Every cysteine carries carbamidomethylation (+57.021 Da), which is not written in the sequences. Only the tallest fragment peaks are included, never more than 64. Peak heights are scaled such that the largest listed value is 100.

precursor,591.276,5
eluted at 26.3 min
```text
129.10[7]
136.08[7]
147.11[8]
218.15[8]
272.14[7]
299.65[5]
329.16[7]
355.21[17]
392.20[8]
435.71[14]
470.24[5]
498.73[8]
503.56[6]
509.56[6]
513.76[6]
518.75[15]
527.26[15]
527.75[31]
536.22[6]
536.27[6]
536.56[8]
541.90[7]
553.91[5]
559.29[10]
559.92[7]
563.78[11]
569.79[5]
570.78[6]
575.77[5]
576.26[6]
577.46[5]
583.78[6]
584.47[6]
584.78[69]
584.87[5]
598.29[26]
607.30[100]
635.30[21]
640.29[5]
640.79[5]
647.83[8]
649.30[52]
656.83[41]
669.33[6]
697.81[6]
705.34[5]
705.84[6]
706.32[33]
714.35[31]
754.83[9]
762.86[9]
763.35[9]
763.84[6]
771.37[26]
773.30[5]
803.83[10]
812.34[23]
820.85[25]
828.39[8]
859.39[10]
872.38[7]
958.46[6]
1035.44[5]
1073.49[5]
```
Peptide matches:
1. RDGPSNRSPSNENNDVSERATAAGDHAK, very strong
Elemental formula: C115H186N44O48 | Calculated mass: 2951.3466 Da | Intensity explained: 77% | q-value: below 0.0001 | Protein: ubiquitinyl hydrolase 1 (LOC113501340, A0A7E5WC24) | Species: Trichoplusia ni | Precursor neutral mass: 2951.344 Da | Order not shown by the fragments: R1-D2, P4-R7, P9-S10, E18-T21
Peak assignments: 607.30 (y12^2), 584.78 (b11^2), 649.30 (b12^2), 656.83 (y13^2), 706.32 (b13^2), 714.35 (y14^2), 527.75 (b10^2), 598.29 (y6), 771.37 (y15^2), 820.85 (b15^2), 812.34 (b15-17^2), 355.21 (y3), 518.75 (b10-18^2), 527.26 (y5), 435.71 (b8^2), 563.78 (y11^2), 754.83 (b14-17^2), 762.86 (y15-17^2), 392.20 (b7^2), 147.11 (y1), 218.15 (y2), 647.83 (y13-18^2), 828.39 (y16^2), 129.10 (y1-18), 329.16 (b3), 272.14 (b2), 576.26 (b11-17^2), 669.33 (y7), 705.84 (y14-18^2 13C), 697.81 (b13-17^2), 575.77 (b11-18^2), 299.65 (y6^2), 470.24 (y4), 640.79 (b12-17^2), 705.34 (y14-18^2), 640.29 (b12-18^2)

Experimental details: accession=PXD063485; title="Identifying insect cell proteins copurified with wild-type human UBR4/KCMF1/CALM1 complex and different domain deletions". The sample was prepared from Trichoplusia ni. The proteins were cleaved with trypsin. Acquired on Orbitrap Exploris 480 with HCD.